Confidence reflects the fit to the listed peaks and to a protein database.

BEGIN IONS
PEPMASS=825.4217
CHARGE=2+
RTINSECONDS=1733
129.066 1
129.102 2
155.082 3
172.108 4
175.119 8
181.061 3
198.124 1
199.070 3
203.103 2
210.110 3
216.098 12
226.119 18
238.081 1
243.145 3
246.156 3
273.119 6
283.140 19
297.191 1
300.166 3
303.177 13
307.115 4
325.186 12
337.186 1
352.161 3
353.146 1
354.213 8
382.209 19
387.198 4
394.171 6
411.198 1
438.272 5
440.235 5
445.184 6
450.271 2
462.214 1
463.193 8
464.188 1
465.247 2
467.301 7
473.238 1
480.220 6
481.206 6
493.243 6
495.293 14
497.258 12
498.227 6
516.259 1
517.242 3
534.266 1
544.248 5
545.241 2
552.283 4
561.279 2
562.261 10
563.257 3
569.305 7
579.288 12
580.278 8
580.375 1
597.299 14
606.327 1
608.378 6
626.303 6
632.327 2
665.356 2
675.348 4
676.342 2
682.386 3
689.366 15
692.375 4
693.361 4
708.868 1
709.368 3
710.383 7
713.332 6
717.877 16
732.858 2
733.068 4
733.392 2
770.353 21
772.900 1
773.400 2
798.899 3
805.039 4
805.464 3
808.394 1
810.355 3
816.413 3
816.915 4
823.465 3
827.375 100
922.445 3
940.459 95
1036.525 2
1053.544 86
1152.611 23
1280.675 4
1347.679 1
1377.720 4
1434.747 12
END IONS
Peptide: SQGPQVILGGSEGHGAR (99%)
Modified residues: none
Monoisotopic mass: 1648.8281 Da
Bond coverage: 15 of 16
Observed mass: 1648.829 Da
Order not fixed by the main ion series: S1-Q2
Marked peaks: y1+ +R (175.119) | y2+ +A (246.156) | y3+ +G (303.177) | y4+ +H (440.235) | y5+ +G (497.258) | y6+ +E (626.303) | y7+ +S (713.332) | y8+ +G (770.353) | y9+ +G (827.375) | y10+ +L (940.459) | y11+ +I (1053.544) | y12+ +V (1152.611) | y13+ +Q (1280.675) | y14+ +P (1377.720) | y14++ (689.366) | y15+ +G (1434.747) | y15++ (717.877) | b2+ +SQ (216.098) | b3+ +G (273.119) | b5+ +PQ (498.227) | b6+ +V (597.299) | b7+ +I (710.383) | b8+ +L (823.465) | y9-NH3+ (810.355) | y10-H2O+ (922.445) | y11-NH3+ (1036.525) | y13-NH3++ (632.327) | y15-H2O++ (708.868) | y15-NH3++ (709.368) | y16-H2O++ (772.900) | b2-NH3+ (199.070) | b4-H2O+ (352.161) | b4-NH3+ (353.146) | b5-H2O+ (480.220) | b5-NH3+ (481.206) | b6-H2O+ (579.288) | b6-NH3+ (580.278) | b7-H2O+ (692.375) | b7-NH3+ (693.361) | b8-H2O+ (805.464) | a6+ (569.305) | a7+ (682.386) | precursor-H2O++ (816.413) | precursor-NH3++ (816.915) | internal GA (129.066) | internal GP (155.082) | internal PQ-CO (198.124) | internal PQ (226.119) | internal QGP (283.140) | internal PQV (325.186) | internal GPQV (382.209) | internal QGPQ (411.198) | internal PQVI (438.272) | internal PQVILG (608.378) | y16-H2O++ isotope (773.400)

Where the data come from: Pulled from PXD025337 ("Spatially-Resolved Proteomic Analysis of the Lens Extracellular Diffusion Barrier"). Derived from Bos taurus. Sample details: material: lens cortex (laser capture microdissected). The proteins underwent trypsin digestion. Instrument used: Q Exactive Plus. Fragmentation used: HCD.